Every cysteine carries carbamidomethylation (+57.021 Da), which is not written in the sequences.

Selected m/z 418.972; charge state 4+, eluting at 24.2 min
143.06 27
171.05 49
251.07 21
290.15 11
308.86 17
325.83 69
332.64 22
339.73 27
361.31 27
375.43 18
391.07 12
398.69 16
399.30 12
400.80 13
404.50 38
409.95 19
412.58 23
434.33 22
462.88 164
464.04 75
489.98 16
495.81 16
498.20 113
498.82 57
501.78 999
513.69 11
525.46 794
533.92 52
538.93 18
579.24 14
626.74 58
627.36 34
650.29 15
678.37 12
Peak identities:
- 434.33: y8++
- 462.88: y9++ +G
- 498.20: y10++ +A
- 332.64: y10+++
- 533.92: y11++ +A
- 626.74: y12++ +W
- 501.78: y14+++ +LH
- 525.46: y15+++ +A
- 171.05: b2+ +VA
- 339.73: b6++
- 143.06: a2+
Sequence: VALHWAAGAGHEQAVR, 0.99
Bond coverage: 7 of 15 | Order taken from the database: L3-H4, A9-R16

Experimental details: Sample conditions: run type: standard; material: synthetic tryptic peptide pool. Instrument: Orbitrap Fusion ETD (fragmentation by CID). Fragment masses are of low resolution, good to about 0.5 m/z. The peptides are synthetic standards.